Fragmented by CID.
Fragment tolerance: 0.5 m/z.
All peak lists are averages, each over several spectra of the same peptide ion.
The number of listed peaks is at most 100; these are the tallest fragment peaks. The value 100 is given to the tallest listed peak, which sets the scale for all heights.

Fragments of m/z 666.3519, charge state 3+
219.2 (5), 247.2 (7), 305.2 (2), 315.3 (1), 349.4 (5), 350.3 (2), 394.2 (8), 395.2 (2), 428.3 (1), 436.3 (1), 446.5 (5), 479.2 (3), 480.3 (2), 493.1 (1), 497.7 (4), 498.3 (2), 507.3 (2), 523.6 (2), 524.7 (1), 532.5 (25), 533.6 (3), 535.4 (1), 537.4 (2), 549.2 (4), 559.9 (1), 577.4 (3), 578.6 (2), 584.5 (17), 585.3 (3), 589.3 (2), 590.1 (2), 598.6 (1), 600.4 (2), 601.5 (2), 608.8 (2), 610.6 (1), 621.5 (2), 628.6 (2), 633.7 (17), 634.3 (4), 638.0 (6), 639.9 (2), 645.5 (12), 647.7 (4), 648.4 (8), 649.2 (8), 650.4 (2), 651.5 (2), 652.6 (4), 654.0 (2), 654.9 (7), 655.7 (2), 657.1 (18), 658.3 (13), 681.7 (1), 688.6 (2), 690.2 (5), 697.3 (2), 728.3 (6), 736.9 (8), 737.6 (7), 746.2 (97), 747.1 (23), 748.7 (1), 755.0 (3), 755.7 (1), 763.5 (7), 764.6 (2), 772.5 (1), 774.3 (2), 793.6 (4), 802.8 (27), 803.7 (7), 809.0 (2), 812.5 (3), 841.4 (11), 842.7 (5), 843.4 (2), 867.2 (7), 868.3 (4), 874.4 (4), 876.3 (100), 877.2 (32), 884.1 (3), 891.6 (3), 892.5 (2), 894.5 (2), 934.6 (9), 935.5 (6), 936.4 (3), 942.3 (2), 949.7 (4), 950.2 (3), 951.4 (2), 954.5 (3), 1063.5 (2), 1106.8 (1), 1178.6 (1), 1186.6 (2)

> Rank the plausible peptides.
1. VFFLPSKDGDKDVMITGK, 0.99

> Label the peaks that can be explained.
219.2: a2
247.2: b2
394.2: b3
395.2: b3 isotope
507.3: b4
532.5: y10++
584.5: y16+++
633.7: y17+++
648.4: y6
736.9: y14-H2O++
746.2: y14++
763.5: y7
764.6: y7 isotope
802.8: y15++
876.3: y16++
891.6: y8
934.6: b8
935.5: b8 isotope
949.7: y17++
1063.5: y10